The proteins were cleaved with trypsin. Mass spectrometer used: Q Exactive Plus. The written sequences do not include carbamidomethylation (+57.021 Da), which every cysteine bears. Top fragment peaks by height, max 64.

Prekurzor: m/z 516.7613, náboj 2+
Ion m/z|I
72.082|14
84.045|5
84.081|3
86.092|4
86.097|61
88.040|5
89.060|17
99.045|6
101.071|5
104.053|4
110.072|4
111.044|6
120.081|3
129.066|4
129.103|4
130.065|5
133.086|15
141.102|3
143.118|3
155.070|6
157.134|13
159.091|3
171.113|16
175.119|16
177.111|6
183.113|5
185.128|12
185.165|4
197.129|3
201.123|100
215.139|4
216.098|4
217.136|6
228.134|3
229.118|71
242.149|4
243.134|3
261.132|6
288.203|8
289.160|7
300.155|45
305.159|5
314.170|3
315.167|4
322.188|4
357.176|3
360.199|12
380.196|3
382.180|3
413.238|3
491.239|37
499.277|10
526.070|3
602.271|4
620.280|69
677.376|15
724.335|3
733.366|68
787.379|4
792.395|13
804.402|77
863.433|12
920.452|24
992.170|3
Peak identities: a2+ at 201.123; y7+ at 804.402; b2+ at 229.118; y5+ at 620.280; y6+ at 733.366; imm. L/I at 86.097; b3+ at 300.155; y4+ at 491.239; y1+ at 175.119; int(LA-CO) at 157.134; int(LA) at 185.128; y3+ at 360.199; y2+ at 289.160; imm. E-H2O at 84.045; a1+ at 88.040; y5-H2O+ at 602.271; int(LE-CO) at 215.139; y7-NH3+ at 787.379; imm. M at 104.053; int(ALE) at 314.170; int(LE) at 243.134; b4+ at 413.238
Leading candidate: DLALEMANR [99%]
Chemical formula: C42H73N13O15S | Theoretical neutral mass: 1031.5070 Da | Error: +1.0 ppm | Matched intensity: 69% | Cleavages seen: 7 of 8